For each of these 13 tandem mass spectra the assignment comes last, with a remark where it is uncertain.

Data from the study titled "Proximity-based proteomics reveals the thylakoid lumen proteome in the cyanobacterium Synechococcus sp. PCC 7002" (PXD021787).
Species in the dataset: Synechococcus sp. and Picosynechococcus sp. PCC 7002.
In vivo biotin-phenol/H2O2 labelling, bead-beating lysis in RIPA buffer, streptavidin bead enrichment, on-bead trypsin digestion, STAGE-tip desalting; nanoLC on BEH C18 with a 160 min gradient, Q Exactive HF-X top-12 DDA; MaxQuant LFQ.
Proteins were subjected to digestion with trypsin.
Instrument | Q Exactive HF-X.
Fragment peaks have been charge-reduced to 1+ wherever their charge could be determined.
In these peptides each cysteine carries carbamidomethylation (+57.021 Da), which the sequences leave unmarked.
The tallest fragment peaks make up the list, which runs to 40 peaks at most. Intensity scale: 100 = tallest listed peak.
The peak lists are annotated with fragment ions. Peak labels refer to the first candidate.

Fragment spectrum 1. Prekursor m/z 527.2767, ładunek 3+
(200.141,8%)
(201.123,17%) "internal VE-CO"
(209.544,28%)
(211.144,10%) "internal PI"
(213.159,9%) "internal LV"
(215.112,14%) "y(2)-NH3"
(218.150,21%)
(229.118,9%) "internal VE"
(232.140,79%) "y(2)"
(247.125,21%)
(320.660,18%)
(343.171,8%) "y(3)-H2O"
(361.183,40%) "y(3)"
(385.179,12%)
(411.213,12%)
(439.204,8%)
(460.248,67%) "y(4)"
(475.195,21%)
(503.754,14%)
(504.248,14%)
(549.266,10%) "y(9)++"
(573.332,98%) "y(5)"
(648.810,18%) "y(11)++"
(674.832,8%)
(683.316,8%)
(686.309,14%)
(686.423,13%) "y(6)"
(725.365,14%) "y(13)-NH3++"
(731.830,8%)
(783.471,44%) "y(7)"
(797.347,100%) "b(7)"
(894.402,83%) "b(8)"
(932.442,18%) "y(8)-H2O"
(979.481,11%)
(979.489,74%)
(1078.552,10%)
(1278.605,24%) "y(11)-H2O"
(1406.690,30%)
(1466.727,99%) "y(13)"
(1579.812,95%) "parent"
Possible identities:
1. LGIQAFEPILVEGR plus a calcium ion in place of two protons (+37.947 Da), site not determined, probability 0.90

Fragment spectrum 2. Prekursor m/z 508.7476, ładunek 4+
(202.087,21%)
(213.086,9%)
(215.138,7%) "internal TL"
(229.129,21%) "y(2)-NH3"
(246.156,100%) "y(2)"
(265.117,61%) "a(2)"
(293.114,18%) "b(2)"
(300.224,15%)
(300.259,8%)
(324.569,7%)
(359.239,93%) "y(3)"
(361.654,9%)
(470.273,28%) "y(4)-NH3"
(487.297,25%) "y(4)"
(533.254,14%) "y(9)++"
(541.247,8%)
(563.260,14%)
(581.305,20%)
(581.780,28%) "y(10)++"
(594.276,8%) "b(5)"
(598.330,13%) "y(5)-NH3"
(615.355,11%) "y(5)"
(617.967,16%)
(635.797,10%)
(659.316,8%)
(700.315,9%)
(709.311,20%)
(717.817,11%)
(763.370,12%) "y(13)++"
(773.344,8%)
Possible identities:
1. YETLSYLPPLSDQQIAR with a calcium ion in place of two protons (+37.947 Da); the site is not settled, probability 0.90

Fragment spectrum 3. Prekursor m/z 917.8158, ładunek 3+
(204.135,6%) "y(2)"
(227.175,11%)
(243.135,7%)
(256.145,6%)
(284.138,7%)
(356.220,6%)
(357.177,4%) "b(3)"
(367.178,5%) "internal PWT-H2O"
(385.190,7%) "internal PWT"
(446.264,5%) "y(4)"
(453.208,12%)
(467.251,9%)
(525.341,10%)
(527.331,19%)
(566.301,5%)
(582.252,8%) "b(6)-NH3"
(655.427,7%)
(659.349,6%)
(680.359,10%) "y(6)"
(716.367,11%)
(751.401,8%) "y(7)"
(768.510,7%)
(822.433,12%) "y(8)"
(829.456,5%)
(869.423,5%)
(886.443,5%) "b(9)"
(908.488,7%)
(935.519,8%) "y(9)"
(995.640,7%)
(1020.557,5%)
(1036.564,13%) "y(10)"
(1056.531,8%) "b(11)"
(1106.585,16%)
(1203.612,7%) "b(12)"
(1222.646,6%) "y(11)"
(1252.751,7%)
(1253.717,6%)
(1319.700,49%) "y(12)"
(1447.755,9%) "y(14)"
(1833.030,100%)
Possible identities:
1. QEVGNASTVLGFVGAPWTLAAYAIEGK isolated at M+2, probability 0.99
Bond coverage: 14 of 26

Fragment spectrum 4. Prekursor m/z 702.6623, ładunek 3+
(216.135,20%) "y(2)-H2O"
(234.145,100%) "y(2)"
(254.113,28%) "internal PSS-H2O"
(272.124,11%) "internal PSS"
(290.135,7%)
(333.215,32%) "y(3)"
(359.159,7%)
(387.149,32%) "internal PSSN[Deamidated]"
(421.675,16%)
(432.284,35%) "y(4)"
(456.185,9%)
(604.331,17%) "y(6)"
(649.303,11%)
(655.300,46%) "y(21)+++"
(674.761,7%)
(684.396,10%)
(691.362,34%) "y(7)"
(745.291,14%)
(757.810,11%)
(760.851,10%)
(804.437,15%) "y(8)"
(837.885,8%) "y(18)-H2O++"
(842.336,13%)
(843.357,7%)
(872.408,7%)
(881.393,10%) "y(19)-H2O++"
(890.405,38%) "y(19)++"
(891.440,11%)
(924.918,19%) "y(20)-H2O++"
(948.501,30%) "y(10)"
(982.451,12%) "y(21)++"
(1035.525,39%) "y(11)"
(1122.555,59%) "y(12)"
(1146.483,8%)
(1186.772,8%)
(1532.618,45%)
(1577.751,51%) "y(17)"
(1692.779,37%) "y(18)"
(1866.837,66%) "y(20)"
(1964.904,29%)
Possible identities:
1. AAPSSN[Deamidated]GFGGHSSGSLSGDVVSK, probability 0.90
Bond coverage: 14 of 22

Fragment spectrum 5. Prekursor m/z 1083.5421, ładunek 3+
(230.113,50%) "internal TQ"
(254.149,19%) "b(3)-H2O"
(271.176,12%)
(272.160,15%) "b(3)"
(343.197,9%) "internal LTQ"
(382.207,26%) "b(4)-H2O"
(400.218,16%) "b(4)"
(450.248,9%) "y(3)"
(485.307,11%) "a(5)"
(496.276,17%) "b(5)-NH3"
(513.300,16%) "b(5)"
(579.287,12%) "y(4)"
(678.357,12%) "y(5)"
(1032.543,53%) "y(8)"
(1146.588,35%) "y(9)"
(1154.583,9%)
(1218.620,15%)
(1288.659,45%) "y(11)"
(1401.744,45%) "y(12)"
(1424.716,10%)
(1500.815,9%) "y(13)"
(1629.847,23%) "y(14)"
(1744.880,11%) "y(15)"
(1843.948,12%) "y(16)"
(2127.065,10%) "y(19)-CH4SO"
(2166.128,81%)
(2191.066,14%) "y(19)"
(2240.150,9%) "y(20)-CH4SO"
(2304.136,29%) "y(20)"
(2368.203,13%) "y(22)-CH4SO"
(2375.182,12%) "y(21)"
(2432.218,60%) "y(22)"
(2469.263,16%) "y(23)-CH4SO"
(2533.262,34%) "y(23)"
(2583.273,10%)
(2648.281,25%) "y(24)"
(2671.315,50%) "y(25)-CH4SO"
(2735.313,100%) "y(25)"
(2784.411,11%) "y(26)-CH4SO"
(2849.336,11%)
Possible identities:
1. GLTQISDTGALEAM[Oxidation]VDEVLAANPEKVEQFR isolated at M+1, probability 0.99
Bond coverage: 20 of 29

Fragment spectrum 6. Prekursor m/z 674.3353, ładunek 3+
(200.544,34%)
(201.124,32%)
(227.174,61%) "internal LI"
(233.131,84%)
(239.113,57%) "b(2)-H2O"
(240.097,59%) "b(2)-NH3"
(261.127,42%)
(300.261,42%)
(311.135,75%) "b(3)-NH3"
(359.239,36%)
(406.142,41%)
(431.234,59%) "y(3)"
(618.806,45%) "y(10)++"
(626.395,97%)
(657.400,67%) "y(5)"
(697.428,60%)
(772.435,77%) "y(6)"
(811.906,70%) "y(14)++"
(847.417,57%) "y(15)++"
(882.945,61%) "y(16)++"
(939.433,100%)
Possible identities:
1. QQAAGLTDAEIEDLIQQR with a sodium ion in place of a proton (+21.982 Da); the site is not settled, probability 0.40

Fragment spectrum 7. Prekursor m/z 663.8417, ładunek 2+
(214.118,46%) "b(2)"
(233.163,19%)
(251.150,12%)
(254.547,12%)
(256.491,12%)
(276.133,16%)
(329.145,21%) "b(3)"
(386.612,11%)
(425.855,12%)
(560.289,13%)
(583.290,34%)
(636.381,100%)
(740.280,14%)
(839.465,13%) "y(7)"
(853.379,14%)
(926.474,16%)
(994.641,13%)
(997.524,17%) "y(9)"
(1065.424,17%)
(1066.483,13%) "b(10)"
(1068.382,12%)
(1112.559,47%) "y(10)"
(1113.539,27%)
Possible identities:
1. NVDASEAEHLLK isolated at M+1, probability 0.80

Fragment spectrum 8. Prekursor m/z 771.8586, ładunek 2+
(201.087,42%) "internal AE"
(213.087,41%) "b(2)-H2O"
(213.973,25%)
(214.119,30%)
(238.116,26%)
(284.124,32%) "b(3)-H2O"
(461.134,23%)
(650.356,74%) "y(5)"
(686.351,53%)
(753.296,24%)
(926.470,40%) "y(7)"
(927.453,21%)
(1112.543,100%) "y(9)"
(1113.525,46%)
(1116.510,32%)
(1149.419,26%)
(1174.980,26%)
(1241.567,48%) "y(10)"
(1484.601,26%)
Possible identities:
1. ETAEGEM[Dioxidation]ISQFIR, probability 0.40

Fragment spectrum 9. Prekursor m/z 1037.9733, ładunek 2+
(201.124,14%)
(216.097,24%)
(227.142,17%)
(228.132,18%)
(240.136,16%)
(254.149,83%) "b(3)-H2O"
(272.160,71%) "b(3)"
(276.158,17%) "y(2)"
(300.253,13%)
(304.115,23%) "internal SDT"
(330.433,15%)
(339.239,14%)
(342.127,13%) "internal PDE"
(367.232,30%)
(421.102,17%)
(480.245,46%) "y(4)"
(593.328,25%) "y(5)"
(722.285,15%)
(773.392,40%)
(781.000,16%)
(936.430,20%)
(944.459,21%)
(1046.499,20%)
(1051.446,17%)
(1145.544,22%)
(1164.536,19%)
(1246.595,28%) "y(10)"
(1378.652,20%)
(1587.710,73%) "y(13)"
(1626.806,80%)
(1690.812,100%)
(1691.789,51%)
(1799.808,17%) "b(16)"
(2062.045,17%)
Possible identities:
1. AISDTPDEPEYLEIGFEK with a sodium ion in place of a proton (+21.982 Da); the site is not settled, probability 0.40

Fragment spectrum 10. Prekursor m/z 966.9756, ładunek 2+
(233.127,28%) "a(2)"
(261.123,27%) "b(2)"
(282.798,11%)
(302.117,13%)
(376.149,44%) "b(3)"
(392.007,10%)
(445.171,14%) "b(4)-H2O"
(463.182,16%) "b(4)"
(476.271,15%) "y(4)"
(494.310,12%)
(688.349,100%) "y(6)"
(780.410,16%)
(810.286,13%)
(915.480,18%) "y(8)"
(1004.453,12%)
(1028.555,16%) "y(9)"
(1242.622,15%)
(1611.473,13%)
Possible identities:
1. PYDSVEDVLNIPDLSEK, probability 0.90
Bond coverage: 7 of 16 | Termini: one end was not made by the enzyme

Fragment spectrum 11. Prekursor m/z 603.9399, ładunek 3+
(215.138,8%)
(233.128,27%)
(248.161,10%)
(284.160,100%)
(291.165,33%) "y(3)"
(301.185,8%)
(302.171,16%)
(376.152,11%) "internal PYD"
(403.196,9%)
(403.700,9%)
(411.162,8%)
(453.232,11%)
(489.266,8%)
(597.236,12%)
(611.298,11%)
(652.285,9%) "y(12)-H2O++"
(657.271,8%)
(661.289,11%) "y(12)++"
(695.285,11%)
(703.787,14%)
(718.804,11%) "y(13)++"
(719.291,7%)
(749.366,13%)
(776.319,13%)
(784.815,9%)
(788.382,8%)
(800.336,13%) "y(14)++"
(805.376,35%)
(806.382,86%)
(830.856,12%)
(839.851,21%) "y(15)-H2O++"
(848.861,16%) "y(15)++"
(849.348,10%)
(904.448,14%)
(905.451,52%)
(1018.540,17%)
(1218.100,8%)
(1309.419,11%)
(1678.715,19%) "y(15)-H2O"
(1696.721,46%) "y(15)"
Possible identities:
1. IPYDHSQQQVLGDGSK with a calcium ion in place of two protons (+37.947 Da); the site is not settled, probability 0.40

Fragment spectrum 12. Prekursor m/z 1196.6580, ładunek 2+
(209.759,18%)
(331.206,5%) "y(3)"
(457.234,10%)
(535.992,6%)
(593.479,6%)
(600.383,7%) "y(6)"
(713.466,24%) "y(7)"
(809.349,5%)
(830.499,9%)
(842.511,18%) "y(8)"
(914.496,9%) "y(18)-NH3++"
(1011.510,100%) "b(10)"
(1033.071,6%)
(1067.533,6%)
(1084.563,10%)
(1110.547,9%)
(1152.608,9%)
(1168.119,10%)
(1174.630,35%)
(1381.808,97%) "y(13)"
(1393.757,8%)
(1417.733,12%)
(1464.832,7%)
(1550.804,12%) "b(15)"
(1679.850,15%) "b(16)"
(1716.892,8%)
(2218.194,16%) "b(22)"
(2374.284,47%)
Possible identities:
1. LITYGVVAGDVTPIEEIGLVGVR + a sodium ion in place of a proton (+21.982 Da) (site open), probability 0.40

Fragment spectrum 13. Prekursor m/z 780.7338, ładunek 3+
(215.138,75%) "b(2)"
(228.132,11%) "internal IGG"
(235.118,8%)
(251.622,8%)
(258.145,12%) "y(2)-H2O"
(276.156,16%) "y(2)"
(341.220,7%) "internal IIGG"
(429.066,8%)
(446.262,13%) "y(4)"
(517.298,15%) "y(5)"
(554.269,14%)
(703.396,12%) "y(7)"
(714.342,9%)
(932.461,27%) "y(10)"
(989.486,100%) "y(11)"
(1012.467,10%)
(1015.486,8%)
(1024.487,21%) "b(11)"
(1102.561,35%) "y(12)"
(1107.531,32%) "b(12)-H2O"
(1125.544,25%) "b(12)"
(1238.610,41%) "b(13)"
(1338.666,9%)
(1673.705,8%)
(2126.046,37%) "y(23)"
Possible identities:
1. TLAGATETGTVTIIGGGDSVAAVEK with a sodium ion in place of a proton (+21.982 Da); the site is not settled, probability 0.40